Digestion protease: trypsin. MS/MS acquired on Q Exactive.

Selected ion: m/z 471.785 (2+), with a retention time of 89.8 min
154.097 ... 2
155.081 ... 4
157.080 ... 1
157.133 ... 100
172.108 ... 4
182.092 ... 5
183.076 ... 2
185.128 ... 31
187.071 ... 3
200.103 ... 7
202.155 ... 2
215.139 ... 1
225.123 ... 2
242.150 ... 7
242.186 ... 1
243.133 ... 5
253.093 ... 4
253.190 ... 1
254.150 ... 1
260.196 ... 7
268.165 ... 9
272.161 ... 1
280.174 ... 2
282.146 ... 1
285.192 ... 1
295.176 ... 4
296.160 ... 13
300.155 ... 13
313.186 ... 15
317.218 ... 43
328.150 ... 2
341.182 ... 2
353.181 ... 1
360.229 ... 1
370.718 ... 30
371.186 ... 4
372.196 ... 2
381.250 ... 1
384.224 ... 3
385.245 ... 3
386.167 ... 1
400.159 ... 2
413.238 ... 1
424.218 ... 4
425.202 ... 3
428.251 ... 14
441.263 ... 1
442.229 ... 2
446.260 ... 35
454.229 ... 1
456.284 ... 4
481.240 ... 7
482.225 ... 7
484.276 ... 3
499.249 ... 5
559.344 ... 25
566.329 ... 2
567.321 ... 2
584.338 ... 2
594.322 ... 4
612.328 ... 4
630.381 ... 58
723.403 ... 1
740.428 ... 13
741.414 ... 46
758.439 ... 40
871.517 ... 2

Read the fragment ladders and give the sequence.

The precursor appears at m/z 471.785 with charge 2+; its neutral mass is 941.555 Da.

Reading the y ions from the C-terminus, with water plus a proton (19.018) as the start:
y2 260.196: +241.178 = a gap (could be K + L/I, in either order)
y3 317.218: +57.022 = G
y4 446.260: +129.042 = E
y5 559.344: +113.084 = L/I
y6 630.381: +71.037 = A
y7 758.439: +128.058 = Q
y8 871.517: +113.078 = L/I
MH+ exceeds the last y ion by 71.05, corresponding to A

The b series goes from the N-terminus, and its starting value is a proton (1.007):
b2 185.128: +184.121 = a gap (could be A + L/I, in either order)
b3 313.186: +128.058 = Q
b4 384.224: +71.038 = A

Result: ALQALEG{241.178}, incomplete where a mass is shown. L stands for leucine or isoleucine, which have the same mass.

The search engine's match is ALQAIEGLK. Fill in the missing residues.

241.178 Da is LK, whose residues add up to 241.179.
The peptide's calculated mass is 941.555 Da.

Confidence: very high, 99%
Peaks accounted for:
a_2	157.13
QA-CO internal	172.11
b_2	185.13
EG internal	187.07
QA internal	200.10
IE-CO internal	215.14
IE-H2O internal	225.12
LQ internal	242.15
y_2-H2O	242.19
IE internal	243.13
y_2	260.20
y_5++	280.17
IEG-H2O internal	282.15
a_3	285.19
b_3-H2O	295.18
b_3-NH3	296.16
IEG internal	300.16
b_3	313.19
y_3	317.22
y_7-H2O++	370.72
b_4	384.22
IEGL internal	413.24
y_4-H2O	428.25
QAIE internal	442.23
y_4	446.26
y_5	559.34
y_6	630.38
y_7-H2O	740.43
y_7-NH3	741.41
y_7	758.44
y_8	871.52